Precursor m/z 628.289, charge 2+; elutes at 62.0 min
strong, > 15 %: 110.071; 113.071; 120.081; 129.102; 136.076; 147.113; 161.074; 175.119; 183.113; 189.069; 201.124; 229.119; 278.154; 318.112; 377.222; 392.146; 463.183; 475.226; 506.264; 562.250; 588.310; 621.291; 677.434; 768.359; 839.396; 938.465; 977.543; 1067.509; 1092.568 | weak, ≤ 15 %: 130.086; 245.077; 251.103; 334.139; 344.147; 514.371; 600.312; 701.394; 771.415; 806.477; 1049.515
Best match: GMEVAFDEVMK (confident)
Modifications: none | Calculated monoisotopic mass: 1254.5624 Da | Bonds covered: 9 of 10 | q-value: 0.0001 | Taxon: Dehalobacter restrictus
What each peak is:
y(1): 147.113
y(2): 278.154
y(3): 377.222
y(4): 506.264
y(5): 621.291
y(6): 768.359
y(7): 839.396
y(8): 938.465
y(9): 1067.509
b(2): 189.069
b(3): 318.112
y(1)-H2O: 129.102
y(1)-NH3: 130.086
a(2): 161.074
internal EV-CO: 201.124
internal EV: 229.119
internal DE: 245.077
internal AFD: 334.139
internal DEV: 344.147
internal FDE: 392.146
internal AFDE: 463.183
immonium F: 120.081
Probably mixed in: YDGNEYLILR, 2+, precursor 628.32. Ions: y(1) 175.119, y(4) 514.371, y(5) 677.434, y(6) 806.477, y(8) 977.543, y(9) 1092.568

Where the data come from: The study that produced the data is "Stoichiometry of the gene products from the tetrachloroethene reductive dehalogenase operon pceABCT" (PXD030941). The sample derives from Dehalobacter restrictus. enzyme=trypsin. Instrument: Orbitrap Exploris 480, HCD.